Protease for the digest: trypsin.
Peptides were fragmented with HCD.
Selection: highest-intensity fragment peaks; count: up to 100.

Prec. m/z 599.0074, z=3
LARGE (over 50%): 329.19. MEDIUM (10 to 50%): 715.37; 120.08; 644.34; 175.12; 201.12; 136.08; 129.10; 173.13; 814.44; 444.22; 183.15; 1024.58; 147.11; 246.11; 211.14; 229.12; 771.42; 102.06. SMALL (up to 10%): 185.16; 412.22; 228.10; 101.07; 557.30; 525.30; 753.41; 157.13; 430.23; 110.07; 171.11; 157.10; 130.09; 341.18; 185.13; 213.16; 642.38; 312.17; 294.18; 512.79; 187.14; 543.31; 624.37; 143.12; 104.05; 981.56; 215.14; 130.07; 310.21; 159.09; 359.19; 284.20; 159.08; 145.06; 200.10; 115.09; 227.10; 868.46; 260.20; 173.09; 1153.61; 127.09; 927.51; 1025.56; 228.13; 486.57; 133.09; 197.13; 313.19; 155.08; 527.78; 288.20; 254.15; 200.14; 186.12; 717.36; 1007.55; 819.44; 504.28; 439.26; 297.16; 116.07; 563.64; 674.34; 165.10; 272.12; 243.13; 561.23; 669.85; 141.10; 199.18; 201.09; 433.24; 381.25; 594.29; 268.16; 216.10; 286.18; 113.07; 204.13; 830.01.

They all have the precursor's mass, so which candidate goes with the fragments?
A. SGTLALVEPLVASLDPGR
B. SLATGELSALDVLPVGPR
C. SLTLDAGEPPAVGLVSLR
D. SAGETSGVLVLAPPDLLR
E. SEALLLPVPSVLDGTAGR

A.

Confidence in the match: 99%
Ions assigned: [(329.19, "y3+"), (715.37, "y7+"), (644.34, "y6+"), (175.12, "y1+"), (201.12, "internal SL"), (173.13, "internal SL-CO"), (814.44, "y8+"), (444.22, "y4+"), (183.15, "internal PL-CO"), (1024.58, "y10+"), (246.11, "b3+"), (211.14, "internal PL"), (229.12, "internal VE"), (771.42, "b8+"), (102.06, "imm(E)"), (185.16, "internal LV-CO"), (412.22, "b5-H2O+"), (228.10, "b3-H2O+"), (557.30, "y5+"), (525.30, "b6-H2O+"), (753.41, "b8-H2O+"), (157.13, "internal LA-CO"), (430.23, "b5+"), (171.11, "internal VA"), (341.18, "b4-H2O+"), (185.13, "internal LA"), (213.16, "internal LV"), (642.38, "b7+"), (312.17, "y3-NH3+"), (512.79, "y10++"), (187.14, "internal TL-CO"), (543.31, "b6+"), (624.37, "b7-H2O+"), (143.12, "internal VA-CO"), (981.56, "b10+"), (215.14, "internal TL"), (310.21, "internal PLV"), (359.19, "b4+"), (284.20, "internal ALV"), (159.08, "internal GT"), (145.06, "b2+"), (227.10, "internal EP"), (868.46, "b9+"), (1153.61, "y11+"), (127.09, "internal PG-CO"), (927.51, "y9+"), (197.13, "internal TL-H2O"), (155.08, "internal PG"), (1007.55, "y10-NH3+"), (504.28, "y10-NH3++"), (439.26, "internal LVEP"), (165.10, "y3++")]